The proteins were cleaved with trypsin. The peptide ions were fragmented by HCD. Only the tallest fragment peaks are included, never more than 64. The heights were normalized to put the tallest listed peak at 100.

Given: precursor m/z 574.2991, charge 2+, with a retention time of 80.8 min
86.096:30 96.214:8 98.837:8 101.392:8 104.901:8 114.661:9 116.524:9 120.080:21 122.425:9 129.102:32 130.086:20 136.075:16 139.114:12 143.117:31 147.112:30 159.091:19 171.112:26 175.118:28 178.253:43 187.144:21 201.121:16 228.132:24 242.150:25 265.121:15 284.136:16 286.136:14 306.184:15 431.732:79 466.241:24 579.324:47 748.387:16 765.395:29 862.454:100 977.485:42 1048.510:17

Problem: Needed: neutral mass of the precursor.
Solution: (m/z − 1.00728) × 2 = 1146.584 Da.

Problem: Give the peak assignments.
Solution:
86.096  Imm-L/I
136.075  Imm-Y
143.117  a2
159.091  Imm-W
171.112  b2
175.118  y1
284.136  internal PW
286.136  b3
431.732  y6(2+)
466.241  y3
579.324  y4
748.387  y5-17
765.395  y5
862.454  y6
977.485  y7
1048.510  y8

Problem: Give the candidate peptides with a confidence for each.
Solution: VADPWIYQR
Certainty: 99%

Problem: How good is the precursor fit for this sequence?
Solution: Taking 574.2984 as the calculated m/z, the error equals +1.3 ppm.

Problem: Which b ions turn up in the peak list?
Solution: b2 and b3.

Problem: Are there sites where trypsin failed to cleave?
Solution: It has none.

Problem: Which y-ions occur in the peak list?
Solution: y1, y3, y4, y5, y6, y7 and y8.